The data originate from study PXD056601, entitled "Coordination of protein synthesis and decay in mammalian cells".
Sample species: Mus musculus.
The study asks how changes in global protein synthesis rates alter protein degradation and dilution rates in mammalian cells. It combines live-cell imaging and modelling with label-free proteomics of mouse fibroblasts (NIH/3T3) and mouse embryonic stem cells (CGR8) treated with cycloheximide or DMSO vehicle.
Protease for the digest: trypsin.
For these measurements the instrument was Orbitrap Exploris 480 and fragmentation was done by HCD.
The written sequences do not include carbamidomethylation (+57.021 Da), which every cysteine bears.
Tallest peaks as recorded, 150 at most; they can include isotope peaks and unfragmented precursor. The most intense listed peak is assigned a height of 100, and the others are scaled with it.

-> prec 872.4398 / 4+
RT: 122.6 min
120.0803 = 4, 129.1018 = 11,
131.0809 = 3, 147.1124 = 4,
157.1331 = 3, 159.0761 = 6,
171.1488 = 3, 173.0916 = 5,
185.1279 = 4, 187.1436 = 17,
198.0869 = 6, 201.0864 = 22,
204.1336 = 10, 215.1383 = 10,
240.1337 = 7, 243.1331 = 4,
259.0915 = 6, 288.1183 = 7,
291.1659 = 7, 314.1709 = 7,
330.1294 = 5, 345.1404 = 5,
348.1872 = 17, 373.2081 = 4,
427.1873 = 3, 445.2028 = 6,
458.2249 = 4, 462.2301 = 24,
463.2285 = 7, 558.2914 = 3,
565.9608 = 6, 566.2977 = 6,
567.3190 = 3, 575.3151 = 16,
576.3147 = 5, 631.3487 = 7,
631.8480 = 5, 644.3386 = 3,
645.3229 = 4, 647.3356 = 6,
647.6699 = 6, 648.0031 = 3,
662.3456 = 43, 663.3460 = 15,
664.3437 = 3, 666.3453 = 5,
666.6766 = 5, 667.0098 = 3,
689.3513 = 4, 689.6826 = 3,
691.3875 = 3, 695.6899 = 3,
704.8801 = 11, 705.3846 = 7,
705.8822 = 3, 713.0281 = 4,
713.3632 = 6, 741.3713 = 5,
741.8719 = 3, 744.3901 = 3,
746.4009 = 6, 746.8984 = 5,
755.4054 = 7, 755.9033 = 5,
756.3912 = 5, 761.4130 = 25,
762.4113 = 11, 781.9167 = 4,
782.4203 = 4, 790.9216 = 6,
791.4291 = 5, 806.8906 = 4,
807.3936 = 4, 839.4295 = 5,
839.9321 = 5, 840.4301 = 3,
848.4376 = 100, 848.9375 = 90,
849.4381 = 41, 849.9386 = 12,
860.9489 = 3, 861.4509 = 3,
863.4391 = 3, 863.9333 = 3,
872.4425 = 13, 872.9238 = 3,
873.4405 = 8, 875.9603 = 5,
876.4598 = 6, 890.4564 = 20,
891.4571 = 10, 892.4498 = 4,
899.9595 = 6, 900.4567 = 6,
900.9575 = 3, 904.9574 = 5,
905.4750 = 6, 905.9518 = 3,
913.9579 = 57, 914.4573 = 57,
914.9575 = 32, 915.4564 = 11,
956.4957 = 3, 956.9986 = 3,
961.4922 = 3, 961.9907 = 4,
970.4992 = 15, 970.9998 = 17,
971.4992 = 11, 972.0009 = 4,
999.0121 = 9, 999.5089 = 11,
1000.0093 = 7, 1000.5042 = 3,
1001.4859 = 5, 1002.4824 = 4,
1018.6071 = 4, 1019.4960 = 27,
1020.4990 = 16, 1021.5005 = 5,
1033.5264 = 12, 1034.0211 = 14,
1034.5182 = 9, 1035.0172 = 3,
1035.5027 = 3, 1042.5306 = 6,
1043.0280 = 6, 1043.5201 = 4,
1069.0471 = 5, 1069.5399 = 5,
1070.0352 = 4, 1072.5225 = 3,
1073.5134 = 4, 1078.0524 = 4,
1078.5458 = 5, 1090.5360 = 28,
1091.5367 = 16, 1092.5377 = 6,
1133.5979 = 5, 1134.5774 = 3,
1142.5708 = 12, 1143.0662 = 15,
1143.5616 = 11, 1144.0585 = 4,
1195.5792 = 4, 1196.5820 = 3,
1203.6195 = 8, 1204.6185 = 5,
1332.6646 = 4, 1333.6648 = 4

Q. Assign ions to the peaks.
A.
m/z 147.1124: y1
m/z 204.1336: y2
m/z 291.1659: y3
m/z 348.1872: y4
m/z 462.2301: y5
m/z 575.3151: y6
m/z 662.3456: y7
m/z 761.4130: y8
m/z 890.4564: y9
m/z 1019.4960: y10
m/z 1090.5360: y11
m/z 1203.6195: y12
m/z 1332.6646: y13
m/z 1072.5225: y31³⁺
m/z 215.1383: b2
m/z 373.2081: b4
m/z 1018.6071: b10
m/z 567.3190: b11²⁺
m/z 631.3487: b12²⁺
m/z 704.8801: b13²⁺
m/z 755.4054: b14²⁺
m/z 790.9216: b15²⁺
m/z 848.4376: b16²⁺
m/z 565.9608: b16³⁺
m/z 913.9579: b17²⁺
m/z 970.4992: b18²⁺
m/z 647.3356: b18³⁺
m/z 999.0121: b19²⁺
m/z 666.3453: b19³⁺
m/z 1042.5306: b20²⁺
m/z 1078.0524: b21²⁺
m/z 1142.5708: b22²⁺
m/z 129.1018: y1-H2O
m/z 445.2028: y5-NH3
m/z 558.2914: y6-NH3
m/z 644.3386: y7-H2O
m/z 645.3229: y7-NH3
m/z 744.3901: y8-NH3
m/z 1001.4859: y10-H2O
m/z 1073.5134: y11-NH3
m/z 746.4009: b14-H2O²⁺
m/z 781.9167: b15-H2O²⁺
m/z 839.4295: b16-H2O²⁺
m/z 904.9574: b17-H2O²⁺
m/z 961.4922: b18-H2O²⁺
m/z 961.9907: b18-NH3²⁺
m/z 1033.5264: b20-H2O²⁺
m/z 1069.0471: b21-H2O²⁺
m/z 187.1436: a2
m/z 872.4425: precursor⁴⁺
m/z 131.0809: int(GT-CO)
m/z 157.1331: int(LA-CO)
m/z 159.0761: int(GT)
m/z 173.0916: int(TA)
m/z 185.1279: int(LA)
m/z 201.0864: int(AE)
m/z 243.1331: int(EL)
m/z 259.0915: int(EE)
m/z 288.1183: int(TAD)
m/z 314.1709: int(AEL)
m/z 330.1294: int(AEE)
m/z 345.1404: int(GSAE)
m/z 120.0803: imm F
m/z 566.2977: b16³⁺ M+1
m/z 576.3147: y6 M+1
m/z 631.8480: b12²⁺ M+1
m/z 647.6699: b18³⁺ M+1
m/z 648.0031: b18³⁺ M+2
m/z 663.3460: y7 M+1
m/z 664.3437: y7 M+2
m/z 666.6766: b19³⁺ M+1
m/z 667.0098: b19³⁺ M+2
m/z 705.3846: b13²⁺ M+1
m/z 705.8822: b13²⁺ M+2
m/z 746.8984: b14-H2O²⁺ M+1
m/z 755.9033: b14²⁺ M+1
m/z 762.4113: y8 M+1
m/z 782.4203: b15-H2O²⁺ M+1
m/z 791.4291: b15²⁺ M+1
m/z 839.9321: b16-H2O²⁺ M+1
m/z 840.4301: b16-H2O²⁺ M+2
m/z 848.9375: b16²⁺ M+1
m/z 849.4381: b16²⁺ M+2
m/z 849.9386: b16²⁺ M+3
m/z 891.4571: y9 M+1
m/z 914.4573: b17²⁺ M+1
m/z 914.9575: b17²⁺ M+2
m/z 915.4564: b17²⁺ M+3
m/z 970.9998: b18²⁺ M+1
m/z 971.4992: b18²⁺ M+2
m/z 972.0009: b18²⁺ M+3
m/z 999.5089: b19²⁺ M+1
m/z 1000.0093: b19²⁺ M+2
m/z 1000.5042: b19²⁺ M+3
m/z 1002.4824: y10-H2O M+1
m/z 1020.4990: y10 M+1
m/z 1021.5005: y10 M+2
m/z 1034.0211: b20-H2O²⁺ M+1
m/z 1034.5182: b20-H2O²⁺ M+2
m/z 1035.0172: b20-H2O²⁺ M+3
m/z 1043.0280: b20²⁺ M+1
m/z 1069.5399: b21-H2O²⁺ M+1
m/z 1070.0352: b21-H2O²⁺ M+2
m/z 1078.5458: b21²⁺ M+1
m/z 1091.5367: y11 M+1
m/z 1092.5377: y11 M+2
m/z 1143.0662: b22²⁺ M+1
m/z 1143.5616: b22²⁺ M+2
m/z 1144.0585: b22²⁺ M+3
m/z 1204.6185: y12 M+1
m/z 1333.6648: y13 M+1

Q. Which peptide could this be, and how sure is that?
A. TIGTKPVAHIDQFTADMLGSAELAEEVSLNGSGK (firm, 99%)

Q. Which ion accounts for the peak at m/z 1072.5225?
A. The peak at m/z 1072.5225 is y31³⁺: the last 31 residues (TKPVAHIDQFTADMLGSAELAEEVSLNGSGK), charge 3+.